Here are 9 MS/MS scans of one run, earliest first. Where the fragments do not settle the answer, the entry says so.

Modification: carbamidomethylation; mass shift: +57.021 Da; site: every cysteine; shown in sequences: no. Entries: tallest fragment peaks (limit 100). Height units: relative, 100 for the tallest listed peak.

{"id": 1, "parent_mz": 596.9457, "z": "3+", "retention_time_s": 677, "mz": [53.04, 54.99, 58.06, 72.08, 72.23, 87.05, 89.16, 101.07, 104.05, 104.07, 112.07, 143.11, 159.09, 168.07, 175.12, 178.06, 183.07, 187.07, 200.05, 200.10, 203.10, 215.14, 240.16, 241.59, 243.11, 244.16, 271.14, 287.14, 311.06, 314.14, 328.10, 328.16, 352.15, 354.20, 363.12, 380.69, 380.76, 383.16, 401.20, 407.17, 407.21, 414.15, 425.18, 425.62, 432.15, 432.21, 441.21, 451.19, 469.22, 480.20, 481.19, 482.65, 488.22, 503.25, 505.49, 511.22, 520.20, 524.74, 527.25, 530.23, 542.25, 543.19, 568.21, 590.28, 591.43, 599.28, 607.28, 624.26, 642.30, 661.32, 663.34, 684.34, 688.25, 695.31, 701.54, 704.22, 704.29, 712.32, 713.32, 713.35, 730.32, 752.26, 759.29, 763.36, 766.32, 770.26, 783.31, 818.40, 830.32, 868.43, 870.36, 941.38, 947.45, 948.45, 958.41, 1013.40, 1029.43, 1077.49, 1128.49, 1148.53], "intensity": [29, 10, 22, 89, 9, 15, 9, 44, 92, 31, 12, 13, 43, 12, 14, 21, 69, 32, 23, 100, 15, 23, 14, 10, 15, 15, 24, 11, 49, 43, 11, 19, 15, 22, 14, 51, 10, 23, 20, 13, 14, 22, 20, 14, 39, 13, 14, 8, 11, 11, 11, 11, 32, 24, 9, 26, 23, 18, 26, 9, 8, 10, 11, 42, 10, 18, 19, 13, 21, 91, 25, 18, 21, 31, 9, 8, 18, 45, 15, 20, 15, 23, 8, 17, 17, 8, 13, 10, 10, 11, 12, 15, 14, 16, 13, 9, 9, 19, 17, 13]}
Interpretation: unassigned

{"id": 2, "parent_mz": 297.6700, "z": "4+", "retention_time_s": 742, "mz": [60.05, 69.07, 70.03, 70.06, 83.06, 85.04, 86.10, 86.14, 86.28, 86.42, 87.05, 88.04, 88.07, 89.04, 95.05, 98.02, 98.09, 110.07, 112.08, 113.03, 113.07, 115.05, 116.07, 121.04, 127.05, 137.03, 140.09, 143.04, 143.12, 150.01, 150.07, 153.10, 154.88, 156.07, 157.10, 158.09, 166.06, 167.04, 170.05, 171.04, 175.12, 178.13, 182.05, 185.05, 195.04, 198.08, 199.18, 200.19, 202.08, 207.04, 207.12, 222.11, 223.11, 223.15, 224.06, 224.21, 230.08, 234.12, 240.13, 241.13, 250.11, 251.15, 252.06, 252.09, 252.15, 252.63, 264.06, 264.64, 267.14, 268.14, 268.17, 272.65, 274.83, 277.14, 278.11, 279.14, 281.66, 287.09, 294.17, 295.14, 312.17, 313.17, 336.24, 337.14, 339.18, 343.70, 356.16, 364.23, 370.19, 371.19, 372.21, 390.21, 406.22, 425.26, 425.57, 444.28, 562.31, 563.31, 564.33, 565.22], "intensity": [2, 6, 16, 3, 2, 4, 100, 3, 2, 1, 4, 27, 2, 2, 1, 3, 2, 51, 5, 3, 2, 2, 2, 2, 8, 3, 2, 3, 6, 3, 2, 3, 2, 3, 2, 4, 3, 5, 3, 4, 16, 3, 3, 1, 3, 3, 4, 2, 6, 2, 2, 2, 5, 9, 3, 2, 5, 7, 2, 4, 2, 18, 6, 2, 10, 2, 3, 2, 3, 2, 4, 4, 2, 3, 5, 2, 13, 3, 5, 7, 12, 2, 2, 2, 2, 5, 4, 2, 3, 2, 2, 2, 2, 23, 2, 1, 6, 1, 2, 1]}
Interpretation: DNGLLLHIHR
Conf.: 0.95
Formula: C52H86N18O14
Precursor error: -5.2 ppm
Protein match: Ribulose bisphosphate carboxylase large chain (rbcL, A0A6H0EIT5)
Position in protein: 286-295
Residues the ladder does not order: D1-N2
Fragment matches:
immonium L/I: 86.10
a1+: 88.04
immonium H: 110.07
immonium R-NH3: 112.08
y1-NH3+: 158.09
y1+: 175.12
a2+: 202.08
internal LH-CO: 223.15
b2+: 230.08
internal LH: 251.15
y4++: 281.66
b3+: 287.09
y2-H2O+: 294.17
y2+: 312.17
internal LLH: 364.23
y3+: 425.26
y4+: 562.31

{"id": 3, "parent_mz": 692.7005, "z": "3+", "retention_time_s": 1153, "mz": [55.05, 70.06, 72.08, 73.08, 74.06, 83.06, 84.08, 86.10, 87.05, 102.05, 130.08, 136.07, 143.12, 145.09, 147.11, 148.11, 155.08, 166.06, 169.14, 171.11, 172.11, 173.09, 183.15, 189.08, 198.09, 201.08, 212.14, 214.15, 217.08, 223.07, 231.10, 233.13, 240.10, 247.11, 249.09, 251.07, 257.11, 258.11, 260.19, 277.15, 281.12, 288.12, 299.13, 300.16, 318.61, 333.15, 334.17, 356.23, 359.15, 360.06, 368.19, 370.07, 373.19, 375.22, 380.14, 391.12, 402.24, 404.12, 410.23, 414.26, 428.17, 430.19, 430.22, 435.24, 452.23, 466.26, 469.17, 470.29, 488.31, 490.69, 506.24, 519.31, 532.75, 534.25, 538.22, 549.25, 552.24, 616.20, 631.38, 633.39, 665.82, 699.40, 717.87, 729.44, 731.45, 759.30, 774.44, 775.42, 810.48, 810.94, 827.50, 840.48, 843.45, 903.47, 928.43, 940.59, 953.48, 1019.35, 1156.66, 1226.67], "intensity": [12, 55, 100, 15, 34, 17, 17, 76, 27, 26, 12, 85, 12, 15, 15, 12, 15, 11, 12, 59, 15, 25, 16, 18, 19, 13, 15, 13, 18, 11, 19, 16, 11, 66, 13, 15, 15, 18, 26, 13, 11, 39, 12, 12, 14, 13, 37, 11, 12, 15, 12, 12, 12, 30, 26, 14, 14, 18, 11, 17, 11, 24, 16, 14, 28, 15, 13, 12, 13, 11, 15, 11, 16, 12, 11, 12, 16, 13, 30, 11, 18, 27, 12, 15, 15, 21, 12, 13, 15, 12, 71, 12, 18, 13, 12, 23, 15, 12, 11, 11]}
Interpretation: AATDVALDYTDIPVSQIRK
Conf.: 0.85
Formula: C91H150N24O31
Precursor error: -4.9 ppm
Residues the ladder does not order: A1-D4, V5-L7, D8-Y9, T10-D11, P13-V14, S15-R18
Fragment matches:
immonium P: 70.06
immonium V: 72.08
y1++: 74.06
immonium K-NH3: 84.08
immonium L/I: 86.10
y1-NH3+: 130.08
immonium Y: 136.07
internal ATD: 288.12
b4+: 359.15
internal DYT: 380.14
y7++: 414.26
y9-H2O++: 519.31
y5+: 631.38
y12++: 717.87
y7-NH3+: 810.48
y7+: 827.50
y8+: 940.59
y10+: 1156.66

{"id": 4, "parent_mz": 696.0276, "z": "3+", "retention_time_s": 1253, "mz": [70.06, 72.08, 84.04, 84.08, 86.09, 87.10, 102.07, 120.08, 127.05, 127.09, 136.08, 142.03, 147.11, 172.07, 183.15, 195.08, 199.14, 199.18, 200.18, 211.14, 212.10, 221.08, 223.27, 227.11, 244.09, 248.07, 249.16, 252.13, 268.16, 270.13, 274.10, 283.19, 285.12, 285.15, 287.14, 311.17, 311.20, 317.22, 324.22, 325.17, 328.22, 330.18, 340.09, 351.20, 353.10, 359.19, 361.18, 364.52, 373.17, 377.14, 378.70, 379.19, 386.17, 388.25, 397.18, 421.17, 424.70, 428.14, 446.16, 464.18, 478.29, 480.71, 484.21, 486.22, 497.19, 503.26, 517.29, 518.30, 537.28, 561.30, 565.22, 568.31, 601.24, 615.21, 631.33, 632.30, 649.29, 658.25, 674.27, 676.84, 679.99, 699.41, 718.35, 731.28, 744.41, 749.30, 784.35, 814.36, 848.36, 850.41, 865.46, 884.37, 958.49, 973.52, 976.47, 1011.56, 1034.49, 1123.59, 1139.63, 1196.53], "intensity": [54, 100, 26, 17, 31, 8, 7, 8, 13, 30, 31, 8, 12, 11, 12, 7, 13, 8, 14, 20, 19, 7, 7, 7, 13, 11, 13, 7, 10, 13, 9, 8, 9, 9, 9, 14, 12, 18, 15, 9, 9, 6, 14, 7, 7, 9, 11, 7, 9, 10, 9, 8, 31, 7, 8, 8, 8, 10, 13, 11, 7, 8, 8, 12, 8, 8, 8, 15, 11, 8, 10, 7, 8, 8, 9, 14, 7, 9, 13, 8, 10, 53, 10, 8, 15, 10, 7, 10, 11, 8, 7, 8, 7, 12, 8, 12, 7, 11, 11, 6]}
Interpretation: VGDGFSEGVVQGPLINEAAVK
Conf.: 0.90
Formula: C92H148N24O31
Precursor error: -6.4 ppm
Residues the ladder does not order: V1-G8, G12-L14, A19-V20
Fragment matches:
immonium P: 70.06
immonium V: 72.08
immonium E-H2O: 84.04
immonium K-NH3: 84.08
immonium L/I: 86.09
immonium F: 120.08
y1+: 147.11
internal GPL: 268.16
internal SEG: 274.10
y3+: 317.22
internal SEGV: 373.17
internal NEAA: 386.17
y4+: 388.25
internal GFSE: 421.17
y5+: 517.29
y11-H2O++: 561.30
y6+: 631.33
b7-H2O+: 674.27
b8-H2O+: 731.28
y7+: 744.41
b8+: 749.30
b9+: 848.36
y10+: 1011.56
y11+: 1139.63

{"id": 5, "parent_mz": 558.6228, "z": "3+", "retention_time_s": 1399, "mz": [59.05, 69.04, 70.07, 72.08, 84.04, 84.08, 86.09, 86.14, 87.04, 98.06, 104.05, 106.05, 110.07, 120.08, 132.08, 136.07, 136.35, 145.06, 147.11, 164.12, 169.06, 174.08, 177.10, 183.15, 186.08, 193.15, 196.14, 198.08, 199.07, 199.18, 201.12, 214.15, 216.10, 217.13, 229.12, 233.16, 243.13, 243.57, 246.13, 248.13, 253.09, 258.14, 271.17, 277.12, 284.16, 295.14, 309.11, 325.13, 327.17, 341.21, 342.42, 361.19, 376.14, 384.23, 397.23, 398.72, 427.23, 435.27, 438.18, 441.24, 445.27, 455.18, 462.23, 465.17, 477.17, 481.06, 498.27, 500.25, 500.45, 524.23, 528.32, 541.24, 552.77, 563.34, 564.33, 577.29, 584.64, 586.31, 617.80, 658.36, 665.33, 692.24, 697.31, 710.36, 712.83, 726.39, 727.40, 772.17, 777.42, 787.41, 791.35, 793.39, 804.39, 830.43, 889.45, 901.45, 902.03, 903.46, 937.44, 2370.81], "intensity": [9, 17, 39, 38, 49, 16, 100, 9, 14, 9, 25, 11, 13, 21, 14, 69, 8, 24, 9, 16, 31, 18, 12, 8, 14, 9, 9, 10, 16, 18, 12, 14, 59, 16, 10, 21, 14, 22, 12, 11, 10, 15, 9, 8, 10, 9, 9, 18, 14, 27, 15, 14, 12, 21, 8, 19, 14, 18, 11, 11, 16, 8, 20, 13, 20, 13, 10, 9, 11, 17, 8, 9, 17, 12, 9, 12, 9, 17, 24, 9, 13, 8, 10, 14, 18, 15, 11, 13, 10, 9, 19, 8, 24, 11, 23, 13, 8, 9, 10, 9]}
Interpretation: GSSQIIAQYYQFIR
Conf.: 0.90
Formula: C77H116N20O22
Precursor error: -6.4 ppm
Residues the ladder does not order: G1-S2, S3-I6, A7-Q8, Y10-Q11, F12-R14
Fragment matches:
immonium Q-NH3: 84.04
immonium L/I: 86.09
immonium F: 120.08
immonium Y: 136.07
b2+: 145.06
y2-NH3+: 271.17
y3+: 435.27
b6+: 586.31
y5+: 726.39
y6+: 889.45

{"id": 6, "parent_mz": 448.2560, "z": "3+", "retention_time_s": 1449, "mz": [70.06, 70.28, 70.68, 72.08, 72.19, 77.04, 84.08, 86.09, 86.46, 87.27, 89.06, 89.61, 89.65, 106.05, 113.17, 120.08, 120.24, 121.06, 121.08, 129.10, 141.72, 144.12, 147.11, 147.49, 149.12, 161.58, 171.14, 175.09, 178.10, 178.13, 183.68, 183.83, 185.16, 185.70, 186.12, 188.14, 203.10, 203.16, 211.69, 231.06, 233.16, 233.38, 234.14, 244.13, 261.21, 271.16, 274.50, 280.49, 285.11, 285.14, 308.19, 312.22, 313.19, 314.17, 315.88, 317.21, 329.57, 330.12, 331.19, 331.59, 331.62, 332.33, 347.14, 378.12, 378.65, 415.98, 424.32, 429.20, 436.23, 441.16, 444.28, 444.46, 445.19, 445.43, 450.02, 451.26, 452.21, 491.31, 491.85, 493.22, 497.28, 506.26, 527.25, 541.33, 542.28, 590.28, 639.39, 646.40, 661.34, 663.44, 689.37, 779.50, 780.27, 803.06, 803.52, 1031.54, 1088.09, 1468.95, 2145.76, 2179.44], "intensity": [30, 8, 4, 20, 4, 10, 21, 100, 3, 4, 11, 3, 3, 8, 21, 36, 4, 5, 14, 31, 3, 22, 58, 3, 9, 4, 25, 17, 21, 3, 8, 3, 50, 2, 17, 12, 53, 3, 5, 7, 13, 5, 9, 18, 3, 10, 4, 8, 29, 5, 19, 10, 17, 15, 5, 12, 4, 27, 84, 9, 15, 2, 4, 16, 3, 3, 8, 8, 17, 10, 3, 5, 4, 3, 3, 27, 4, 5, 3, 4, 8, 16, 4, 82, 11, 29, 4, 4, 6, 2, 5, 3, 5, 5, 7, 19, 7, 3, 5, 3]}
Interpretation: LVVDDFLPLPSK
Conf.: 0.99
Formula: C64H103N13O18
Precursor error: -6.1 ppm
Residues the ladder does not order: L1-V3, F6-L7
Fragment matches:
immonium P: 70.06
immonium V: 72.08
immonium K-NH3: 84.08
immonium L/I: 86.09
immonium F: 120.08
y1-H2O+: 129.10
y1+: 147.11
a2+: 185.16
y2+: 234.14
y3-H2O+: 313.19
y3-NH3+: 314.17
y3+: 331.19
internal VVDD: 429.20
y4+: 444.28
y5+: 541.33
b5+: 542.28
y9+: 1031.54

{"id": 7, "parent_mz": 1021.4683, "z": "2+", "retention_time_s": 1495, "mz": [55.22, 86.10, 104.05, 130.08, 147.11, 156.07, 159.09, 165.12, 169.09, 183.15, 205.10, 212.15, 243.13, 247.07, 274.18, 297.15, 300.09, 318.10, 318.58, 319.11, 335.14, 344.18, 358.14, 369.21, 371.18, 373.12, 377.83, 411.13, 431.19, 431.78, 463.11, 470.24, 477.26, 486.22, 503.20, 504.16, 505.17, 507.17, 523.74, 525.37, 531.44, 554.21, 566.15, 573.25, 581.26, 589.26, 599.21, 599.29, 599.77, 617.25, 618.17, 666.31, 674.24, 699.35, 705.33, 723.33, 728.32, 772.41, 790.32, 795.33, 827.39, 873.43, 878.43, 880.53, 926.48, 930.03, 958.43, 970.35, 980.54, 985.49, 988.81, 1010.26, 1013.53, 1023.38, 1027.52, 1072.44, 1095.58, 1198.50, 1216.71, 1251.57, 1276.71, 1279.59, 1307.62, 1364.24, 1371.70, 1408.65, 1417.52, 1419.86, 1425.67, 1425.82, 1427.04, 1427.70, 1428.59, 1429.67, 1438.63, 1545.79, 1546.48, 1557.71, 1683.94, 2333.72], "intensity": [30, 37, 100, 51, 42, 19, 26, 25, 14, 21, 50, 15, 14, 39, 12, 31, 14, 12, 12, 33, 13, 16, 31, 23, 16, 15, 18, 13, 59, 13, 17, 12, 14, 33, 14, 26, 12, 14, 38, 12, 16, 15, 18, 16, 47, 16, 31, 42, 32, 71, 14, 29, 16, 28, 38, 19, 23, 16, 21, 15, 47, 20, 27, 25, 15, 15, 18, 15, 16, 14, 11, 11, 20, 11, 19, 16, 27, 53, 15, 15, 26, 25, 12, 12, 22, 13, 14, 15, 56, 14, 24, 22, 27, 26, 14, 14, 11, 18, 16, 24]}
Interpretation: ADMDALPIQEMVEWEHK
Conf.: 0.85
Formula: C89H136N22O29S2
Precursor error: -3.2 ppm
Residues the ladder does not order: A1-L6, P7-I8, Q9-E10, M11-V12, W14-H16
Fragment matches:
immonium L/I: 86.10
immonium M: 104.05
y1-NH3+: 130.08
y1+: 147.11
immonium W: 159.09
a6+: 589.26
y4+: 599.29
b6+: 617.25
y5+: 728.32
b8+: 827.39
y7+: 958.43
b11-NH3+: 1198.50
y11+: 1425.67

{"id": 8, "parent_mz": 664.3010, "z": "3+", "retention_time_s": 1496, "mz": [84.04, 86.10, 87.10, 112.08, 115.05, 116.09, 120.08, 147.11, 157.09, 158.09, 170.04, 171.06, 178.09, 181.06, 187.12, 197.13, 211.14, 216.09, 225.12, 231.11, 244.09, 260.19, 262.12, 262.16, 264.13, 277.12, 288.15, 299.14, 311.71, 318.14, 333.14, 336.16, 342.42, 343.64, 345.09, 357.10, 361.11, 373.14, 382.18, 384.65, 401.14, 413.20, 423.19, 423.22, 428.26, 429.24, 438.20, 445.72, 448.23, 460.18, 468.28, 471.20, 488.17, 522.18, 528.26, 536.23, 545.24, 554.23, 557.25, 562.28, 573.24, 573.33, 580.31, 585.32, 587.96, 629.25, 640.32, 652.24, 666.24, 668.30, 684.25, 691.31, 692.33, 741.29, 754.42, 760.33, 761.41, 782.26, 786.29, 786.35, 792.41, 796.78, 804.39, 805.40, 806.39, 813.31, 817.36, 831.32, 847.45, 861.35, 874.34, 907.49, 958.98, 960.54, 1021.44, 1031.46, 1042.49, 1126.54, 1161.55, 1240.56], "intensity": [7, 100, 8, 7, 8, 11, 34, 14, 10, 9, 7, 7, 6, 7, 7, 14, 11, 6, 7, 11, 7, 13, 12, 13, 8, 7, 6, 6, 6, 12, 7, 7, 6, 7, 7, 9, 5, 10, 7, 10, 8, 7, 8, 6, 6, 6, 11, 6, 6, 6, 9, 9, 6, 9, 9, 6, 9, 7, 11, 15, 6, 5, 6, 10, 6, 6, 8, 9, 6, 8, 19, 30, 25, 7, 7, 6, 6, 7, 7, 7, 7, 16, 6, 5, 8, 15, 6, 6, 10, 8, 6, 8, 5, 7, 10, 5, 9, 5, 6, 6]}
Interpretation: YYGGNEFIDQIENLCR
Conf.: 0.90
Formula: C87H127N23O29S
Precursor error: -4.0 ppm
Residues the ladder does not order: Y1-E6, I8-Q10, L14-R16
Fragment matches:
immonium E-H2O: 84.04
immonium L/I: 86.10
immonium L/I 13C: 87.10
immonium F: 120.08
y1-NH3+: 158.09
a2+: 299.14
y3+: 448.23
y4-NH3+: 545.24
y4+: 562.28
b6-H2O+: 666.24
b6+: 684.25
y5+: 691.31
y6+: 804.39
b7-H2O+: 813.31
b7+: 831.32

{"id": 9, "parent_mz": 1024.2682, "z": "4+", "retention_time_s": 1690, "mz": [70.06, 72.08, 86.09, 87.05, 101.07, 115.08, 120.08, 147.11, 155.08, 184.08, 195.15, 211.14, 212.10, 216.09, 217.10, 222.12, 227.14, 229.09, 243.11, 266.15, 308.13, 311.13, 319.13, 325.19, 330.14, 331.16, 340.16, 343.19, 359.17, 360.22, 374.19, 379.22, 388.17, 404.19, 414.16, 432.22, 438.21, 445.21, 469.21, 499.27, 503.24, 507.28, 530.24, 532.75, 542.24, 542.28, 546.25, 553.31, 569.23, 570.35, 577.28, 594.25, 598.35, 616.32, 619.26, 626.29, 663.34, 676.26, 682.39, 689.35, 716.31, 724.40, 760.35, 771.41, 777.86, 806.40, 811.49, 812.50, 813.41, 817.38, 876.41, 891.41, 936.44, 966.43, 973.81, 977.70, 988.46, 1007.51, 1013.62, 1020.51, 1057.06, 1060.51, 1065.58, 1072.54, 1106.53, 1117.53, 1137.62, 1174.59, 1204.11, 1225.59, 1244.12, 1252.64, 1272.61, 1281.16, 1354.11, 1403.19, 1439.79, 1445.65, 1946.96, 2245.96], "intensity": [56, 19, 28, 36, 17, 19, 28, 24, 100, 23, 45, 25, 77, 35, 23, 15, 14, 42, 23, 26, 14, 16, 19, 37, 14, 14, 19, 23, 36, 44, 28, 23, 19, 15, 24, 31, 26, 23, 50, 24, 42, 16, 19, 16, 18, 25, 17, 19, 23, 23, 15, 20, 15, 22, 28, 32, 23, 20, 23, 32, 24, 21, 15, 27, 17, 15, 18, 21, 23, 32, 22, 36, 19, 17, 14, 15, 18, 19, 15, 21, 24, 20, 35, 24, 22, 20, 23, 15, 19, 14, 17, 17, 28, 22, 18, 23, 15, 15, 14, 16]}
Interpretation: unassigned

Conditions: Protease for the digest: trypsin. Note that the instrument was 6540 Q-TOF LC/MS.